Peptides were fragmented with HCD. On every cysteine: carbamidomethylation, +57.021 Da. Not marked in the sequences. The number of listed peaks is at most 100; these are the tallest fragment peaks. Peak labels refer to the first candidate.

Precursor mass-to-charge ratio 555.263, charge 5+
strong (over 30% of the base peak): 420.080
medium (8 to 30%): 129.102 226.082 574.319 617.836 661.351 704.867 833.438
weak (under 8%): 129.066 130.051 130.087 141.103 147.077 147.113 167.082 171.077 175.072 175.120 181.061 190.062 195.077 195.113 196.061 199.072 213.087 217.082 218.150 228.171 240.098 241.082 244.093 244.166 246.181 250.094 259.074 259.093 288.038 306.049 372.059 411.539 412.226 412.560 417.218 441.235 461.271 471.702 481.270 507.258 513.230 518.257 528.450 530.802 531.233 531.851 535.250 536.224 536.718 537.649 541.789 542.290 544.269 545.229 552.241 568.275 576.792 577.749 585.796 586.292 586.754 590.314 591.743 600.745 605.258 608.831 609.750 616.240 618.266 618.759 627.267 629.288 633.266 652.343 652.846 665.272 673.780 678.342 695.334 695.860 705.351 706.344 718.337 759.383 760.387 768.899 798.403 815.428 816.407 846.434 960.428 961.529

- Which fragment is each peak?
  y1 +K = 147.113 | y2 +V = 246.181 | y4 +TN = 461.271 | y5 +E = 590.314 | y7 +KD = 833.438 | y7++ = 417.218 | y8 +K = 961.529 | y8++ = 481.270 | y9++ +V = 530.802 | y10++ +S = 574.319 | y11++ +S = 617.836 | y11+++ = 412.226 | y12++ +S = 661.351 | y12+++ = 441.235 | y13++ +S = 704.867 | y14++ +Q = 768.899 | b10++ = 618.759 | y1-H2O = 129.102 | y1-NH3 = 130.087 | y2-H2O = 228.171 | y7-H2O = 815.428 | y7-NH3 = 816.407 | y11-H2O++ = 608.831 | y12-H2O++ = 652.343 | y13-H2O++ = 695.860 | y14-NH3++ = 760.387 | b2-CH4SO = 213.087 | b2-H2O = 259.074 | b5-H2O = 616.240 | b9-H2O++ = 545.229 | b10-H2O++ = 609.750 | b11-H2O++ = 673.780 | y11+++ 13C = 412.560 | y12-H2O++ 13C = 652.846

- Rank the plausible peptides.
  EM(+15.99)KNDKSEEEQSSSSVKKDETNVK (0.99)